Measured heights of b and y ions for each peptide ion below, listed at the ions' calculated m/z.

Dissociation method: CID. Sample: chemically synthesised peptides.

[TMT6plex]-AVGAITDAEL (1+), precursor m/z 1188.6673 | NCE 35
400.28 / 9 = b2
457.30 / 10 = b3
528.33 / 24 = b4
641.42 / 29 = b5
742.47 / 14 = b6
857.49 / 100 = b7
888.47 / 1 = y9
928.53 / 37 = b8
1057.57 / 76 = b9

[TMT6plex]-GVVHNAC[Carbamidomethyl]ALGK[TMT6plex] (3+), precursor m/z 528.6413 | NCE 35
273.69 / 1 = y3^2+
311.70 / 12 = b4^2+
368.72 / 49 = b5^2+
376.28 / 21 = y1
386.26 / 3 = b2
389.23 / 3 = y5^2+
404.24 / 51 = b6^2+
424.75 / 2 = y6^2+
433.30 / 90 = y2
481.77 / 5 = y7^2+
484.25 / 58 = b7^2+
485.33 / 29 = b3
519.77 / 100 = b8^2+
546.38 / 49 = y3
550.30 / 3 = y8^2+
576.31 / 57 = b9^2+
599.83 / 2 = y9^2+
604.82 / 7 = b10^2+
617.42 / 36 = y4
622.39 / 19 = b4
736.43 / 2 = b5
777.45 / 28 = y5
807.47 / 4 = b6
848.49 / 9 = y6
962.53 / 2 = y7

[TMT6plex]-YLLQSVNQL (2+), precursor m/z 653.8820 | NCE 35
260.16 / 5 = y2
374.20 / 32 = y3
393.23 / 3 = b1
473.27 / 3 = y4
506.32 / 8 = b2
560.30 / 21 = y5
619.40 / 18 = b3
688.36 / 10 = y6
747.46 / 42 = b4
801.45 / 5 = y7
834.49 / 13 = b5
914.53 / 2 = y8
933.56 / 100 = b6
1047.60 / 18 = b7

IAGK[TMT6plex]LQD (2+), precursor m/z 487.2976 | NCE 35
185.13 / 21 = b2
242.15 / 17 = b3
262.10 / 20 = y2
300.21 / 7 = b4^2+
356.75 / 23 = b5^2+
366.73 / 5 = y4^2+
375.19 / 24 = y3
395.24 / 37 = y5^2+
420.78 / 100 = b6^2+
430.76 / 55 = y6^2+
599.41 / 40 = b4
712.49 / 59 = b5
732.45 / 5 = y4
789.47 / 27 = y5
860.50 / 1 = y6

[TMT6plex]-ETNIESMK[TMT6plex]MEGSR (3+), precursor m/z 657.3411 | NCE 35
319.17 / 46 = y3
359.21 / 19 = b1
448.22 / 8 = y4
460.26 / 8 = b2
468.76 / 8 = y6^2+
534.28 / 8 = y7^2+
574.30 / 35 = b3
577.80 / 92 = y8^2+
579.26 / 15 = y5
642.32 / 25 = y9^2+
687.39 / 31 = b4
696.38 / 44 = b8^2+
698.86 / 10 = y10^2+
755.88 / 15 = y11^2+
761.90 / 50 = b9^2+
806.41 / 65 = y12^2+
816.43 / 44 = b5
826.43 / 100 = b10^2+
854.94 / 21 = b11^2+
898.45 / 79 = b12^2+
903.46 / 6 = b6
936.51 / 4 = y6
1034.50 / 4 = b7
1067.55 / 4 = y7
1154.59 / 6 = y8
1283.63 / 2 = y9

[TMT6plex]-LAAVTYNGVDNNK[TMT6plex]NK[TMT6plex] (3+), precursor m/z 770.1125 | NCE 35
343.25 / 19 = b1
376.28 / 13 = y1
414.29 / 19 = b2
485.33 / 25 = b3
490.32 / 12 = y2
538.33 / 100 = y5^2+
584.40 / 26 = b4
595.85 / 15 = y6^2+
645.38 / 5 = y7^2+
685.44 / 18 = b5
730.91 / 12 = y9^2+
812.45 / 19 = y10^2+
847.58 / 8 = y3
848.51 / 8 = b6
862.97 / 40 = y11^2+
910.01 / 14 = b13^2+
912.50 / 21 = y12^2+
948.02 / 21 = y13^2+
961.62 / 4 = y4
962.55 / 12 = b7
967.03 / 11 = b14^2+
983.54 / 65 = y14^2+
1019.57 / 5 = b8
1075.66 / 82 = y5
1118.64 / 5 = b9
1190.69 / 10 = y6
1233.67 / 31 = b10
1289.76 / 2 = y7
1346.78 / 4 = y8
1347.71 / 4 = b11
1460.82 / 2 = y9
1461.75 / 4 = b12
1623.89 / 1 = y10
1724.93 / 1 = y11

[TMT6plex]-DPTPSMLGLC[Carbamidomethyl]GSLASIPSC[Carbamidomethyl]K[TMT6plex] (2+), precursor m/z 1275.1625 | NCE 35
376.28 / 3 = y1
536.31 / 5 = y2
543.30 / 6 = b3
623.34 / 3 = y3
720.39 / 100 = y4
727.38 / 4 = b5
833.48 / 8 = y5
858.42 / 12 = b6
911.97 / 7 = y15^2+
920.51 / 16 = y6
971.51 / 13 = b7
991.54 / 14 = y7
1004.02 / 3 = y17^2+
1028.53 / 8 = b8
1103.07 / 5 = y19^2+
1104.63 / 6 = y8
1141.61 / 14 = b9
1191.66 / 3 = y9
1248.68 / 12 = y10
1301.64 / 6 = b10
1358.66 / 3 = b11
1408.71 / 10 = y11
1445.70 / 5 = b12
1521.80 / 2 = y12
1558.78 / 7 = b13
1578.82 / 12 = y13
1629.82 / 14 = b14
1691.90 / 6 = y14
1716.85 / 12 = b15
1822.94 / 2 = y15
1829.93 / 18 = b16

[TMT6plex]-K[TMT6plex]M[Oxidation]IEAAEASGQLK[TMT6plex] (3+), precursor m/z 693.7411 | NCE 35
376.28 / 58 = y1
488.80 / 17 = b4^2+
489.36 / 58 = y2
524.32 / 17 = b5^2+
559.84 / 25 = b6^2+
617.42 / 17 = y3
624.36 / 100 = b7^2+
659.88 / 100 = b8^2+
674.44 / 75 = y4
703.39 / 25 = b9^2+
731.90 / 25 = b10^2+
761.47 / 67 = y5
795.93 / 67 = b11^2+
832.51 / 42 = y6
852.47 / 50 = b12^2+
961.55 / 58 = y7
1032.59 / 8 = y8
1103.63 / 8 = y9

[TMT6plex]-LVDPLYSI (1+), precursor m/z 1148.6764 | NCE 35
343.25 / 5 = b1
442.32 / 8 = b2
557.35 / 100 = b3
592.33 / 4 = y5
654.40 / 3 = b4
707.36 / 2 = y6
767.49 / 15 = b5
806.43 / 1 = y7
930.55 / 48 = b6
1017.58 / 45 = b7

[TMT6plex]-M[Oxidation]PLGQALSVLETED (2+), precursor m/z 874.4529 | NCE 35
364.14 / 22 = y3
377.21 / 20 = b1
474.26 / 7 = b2
493.18 / 13 = y4
587.34 / 9 = b3
606.26 / 44 = y5
644.36 / 4 = b4
705.33 / 100 = y6
772.42 / 18 = b5
792.36 / 33 = y7
843.46 / 49 = b6
905.45 / 4 = y8
956.54 / 38 = b7
976.48 / 11 = y9
1043.58 / 9 = b8
1104.54 / 4 = y10
1142.64 / 49 = b9
1161.56 / 11 = y11
1255.73 / 13 = b10
1371.70 / 7 = y13
1384.77 / 9 = b11
1485.82 / 4 = b12

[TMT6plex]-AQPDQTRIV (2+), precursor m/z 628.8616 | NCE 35
231.17 / 2 = y2
301.21 / 27 = b1
387.27 / 3 = y3
429.27 / 57 = b2
488.32 / 5 = y4
513.78 / 55 = b7^2+
526.32 / 2 = b3
570.32 / 26 = b8^2+
616.38 / 100 = y5
641.35 / 99 = b4
731.40 / 2 = y6
769.40 / 13 = b5
828.46 / 42 = y7
870.45 / 6 = b6
956.52 / 11 = y8

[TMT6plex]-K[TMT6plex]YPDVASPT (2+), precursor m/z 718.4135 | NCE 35
217.12 / 4 = y2
304.15 / 3 = y3
481.79 / 73 = b4^2+
531.32 / 12 = b5^2+
566.84 / 41 = b6^2+
587.43 / 20 = b1
589.28 / 2 = y6
610.36 / 100 = b7^2+
658.88 / 9 = b8^2+
686.34 / 56 = y7
750.49 / 7 = b2
849.40 / 3 = y8
962.57 / 5 = b4
1061.64 / 4 = b5
1132.68 / 11 = b6
1219.71 / 17 = b7

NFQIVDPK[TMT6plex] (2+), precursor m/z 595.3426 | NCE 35
262.12 / 3 = b2
376.28 / 7 = y1
390.18 / 31 = b3
464.79 / 27 = y6^2+
473.33 / 100 = y2
503.26 / 56 = b4
538.32 / 5 = y7^2+
588.36 / 40 = y3
602.33 / 12 = b5
687.42 / 78 = y4
717.36 / 47 = b6
800.51 / 28 = y5
814.41 / 1 = b7
928.57 / 6 = y6